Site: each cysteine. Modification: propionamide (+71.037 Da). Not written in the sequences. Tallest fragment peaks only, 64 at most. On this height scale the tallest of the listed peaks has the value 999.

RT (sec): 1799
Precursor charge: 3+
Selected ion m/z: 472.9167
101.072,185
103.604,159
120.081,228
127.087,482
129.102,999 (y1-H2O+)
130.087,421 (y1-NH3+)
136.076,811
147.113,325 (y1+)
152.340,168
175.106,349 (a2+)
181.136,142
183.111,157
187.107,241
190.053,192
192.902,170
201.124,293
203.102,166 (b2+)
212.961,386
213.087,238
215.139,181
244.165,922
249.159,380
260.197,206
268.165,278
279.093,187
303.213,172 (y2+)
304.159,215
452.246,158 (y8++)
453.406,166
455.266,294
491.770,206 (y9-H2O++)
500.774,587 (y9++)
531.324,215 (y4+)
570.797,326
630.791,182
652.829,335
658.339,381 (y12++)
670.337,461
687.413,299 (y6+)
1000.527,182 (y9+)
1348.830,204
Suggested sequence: TTVDPDTGVIDRK (near certain)
Mods: none
Elemental formula: C59H101N17O23
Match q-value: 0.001
Protein's organism: Bos taurus
Neutral mass: 1415.728 Da

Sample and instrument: Origin (species): Bos taurus. Recorded for this sample: strain: German Holstein; material: kidney cortex and medulla; medium: total mixed ration, 15% crude protein. Enzyme: trypsin. The experiment used Q Exactive HF as its mass spectrometer.